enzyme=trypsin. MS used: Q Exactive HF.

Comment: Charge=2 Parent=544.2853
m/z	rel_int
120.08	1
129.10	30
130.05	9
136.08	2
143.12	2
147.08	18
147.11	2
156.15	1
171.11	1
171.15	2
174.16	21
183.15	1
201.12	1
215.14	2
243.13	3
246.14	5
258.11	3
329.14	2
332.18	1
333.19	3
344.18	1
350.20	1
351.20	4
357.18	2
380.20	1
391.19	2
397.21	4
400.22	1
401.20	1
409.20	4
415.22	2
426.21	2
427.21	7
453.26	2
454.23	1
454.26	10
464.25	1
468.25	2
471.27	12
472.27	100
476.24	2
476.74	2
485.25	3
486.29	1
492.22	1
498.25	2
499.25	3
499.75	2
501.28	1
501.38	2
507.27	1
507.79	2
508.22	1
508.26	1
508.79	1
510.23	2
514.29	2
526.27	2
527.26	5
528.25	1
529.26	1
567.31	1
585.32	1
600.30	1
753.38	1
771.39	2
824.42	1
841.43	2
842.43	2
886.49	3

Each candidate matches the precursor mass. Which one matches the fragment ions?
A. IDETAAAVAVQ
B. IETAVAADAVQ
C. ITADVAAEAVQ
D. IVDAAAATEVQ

B, sequence IETAVAADAVQ.

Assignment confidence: 0.99
Assigned peaks: 147.08 (y1+), 246.14 (y2+), 243.13 (b2+), 344.18 (b3+), 415.22 (b4+), 514.29 (b5+), 585.32 (b6+), 771.39 (b8+), 842.43 (b9+), 130.05 (y1-NH3+), 397.21 (b4-H2O+), 567.31 (b6-H2O+), 753.38 (b8-H2O+), 824.42 (b9-H2O+), 215.14 (a2+), 486.29 (a5+)